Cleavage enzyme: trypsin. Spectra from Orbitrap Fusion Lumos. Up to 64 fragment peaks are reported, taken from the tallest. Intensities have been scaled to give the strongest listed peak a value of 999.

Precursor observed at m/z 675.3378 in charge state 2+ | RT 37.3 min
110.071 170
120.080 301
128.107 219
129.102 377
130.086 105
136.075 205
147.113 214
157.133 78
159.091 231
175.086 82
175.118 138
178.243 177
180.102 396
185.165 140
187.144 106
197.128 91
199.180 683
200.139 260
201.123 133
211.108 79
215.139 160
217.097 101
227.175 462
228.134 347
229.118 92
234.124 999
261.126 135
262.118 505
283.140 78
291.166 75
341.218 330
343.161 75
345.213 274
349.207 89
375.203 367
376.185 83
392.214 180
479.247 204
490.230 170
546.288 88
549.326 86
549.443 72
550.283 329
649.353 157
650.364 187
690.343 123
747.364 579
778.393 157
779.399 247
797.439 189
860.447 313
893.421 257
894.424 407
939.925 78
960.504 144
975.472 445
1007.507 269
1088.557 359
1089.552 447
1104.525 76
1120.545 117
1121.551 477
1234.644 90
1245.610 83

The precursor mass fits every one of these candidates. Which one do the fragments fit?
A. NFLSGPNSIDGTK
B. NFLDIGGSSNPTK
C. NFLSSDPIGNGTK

B, which is NFLDIGGSSNPTK. Ion types: b and y; matched: 5 for A, 11 for B and 5 for C.

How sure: high
Labelled peaks: 120.08: imm(F) | 129.10: y1-18 | 130.09: y1-17 | 147.11: y1 | 228.13: internal IGG | 234.12: a2 | 262.12: b2 | 343.16: internal DIGG | 345.21: y3 | 375.20: b3 | 376.19: internal FLD | 490.23: b4 | 546.29: y5 | 690.34: y7 | 747.36: y8 | 860.45: y9 | 975.47: y10 | 1088.56: y11 | 1089.55: y11 M+1